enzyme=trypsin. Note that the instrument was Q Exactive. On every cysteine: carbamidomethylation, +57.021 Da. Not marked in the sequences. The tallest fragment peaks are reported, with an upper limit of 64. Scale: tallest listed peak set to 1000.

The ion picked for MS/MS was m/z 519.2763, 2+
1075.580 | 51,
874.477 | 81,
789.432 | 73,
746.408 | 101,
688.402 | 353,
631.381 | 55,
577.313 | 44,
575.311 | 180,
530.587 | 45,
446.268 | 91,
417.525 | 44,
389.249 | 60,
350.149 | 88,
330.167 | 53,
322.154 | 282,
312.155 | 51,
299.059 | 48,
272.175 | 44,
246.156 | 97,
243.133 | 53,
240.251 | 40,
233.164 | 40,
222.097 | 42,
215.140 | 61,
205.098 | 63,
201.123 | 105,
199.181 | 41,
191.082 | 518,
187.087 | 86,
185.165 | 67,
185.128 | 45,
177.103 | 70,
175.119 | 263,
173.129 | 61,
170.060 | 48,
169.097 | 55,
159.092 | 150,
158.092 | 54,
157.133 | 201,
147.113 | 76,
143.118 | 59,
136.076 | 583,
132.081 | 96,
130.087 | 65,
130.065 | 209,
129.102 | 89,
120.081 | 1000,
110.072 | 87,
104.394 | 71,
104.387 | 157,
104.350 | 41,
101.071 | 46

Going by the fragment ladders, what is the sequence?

The 2+ precursor at m/z 519.2763 corresponds to a neutral mass of 1036.538 Da.

Series: y; read from: C-terminus; start: water plus a proton (19.018):
y1 175.119: +156.101 = R
y2 246.156: +71.037 = A
y4 446.268: +200.112 = a gap that fits L/I + S, or T + V (order open)
y5 575.311: +129.043 = E
y6 688.402: +113.091 = L/I
y7 874.477: +186.075 = W
Last y -> MH+ (whole peptide): 163.07 = Y

Combined: YWLE{200.112}AR. These steps give only the mass of each gap. I and L are not distinguished.

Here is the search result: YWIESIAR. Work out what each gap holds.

SI weighs 200.116, for the gap of 200.112.
Calculated mass 1036.534 Da; observed 1036.538 Da.

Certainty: 0.99
Peak annotations: Y immonium at 136.076 | y1-NH3 at 158.092 | W immonium at 159.092 | y1 at 175.119 | y2 at 246.156 | int. IES-H2O at 312.155 | a2 at 322.154 | int. IES at 330.167 | b2 at 350.149 | y4 at 446.268 | y5 at 575.311 | y6 at 688.402 | y7 at 874.477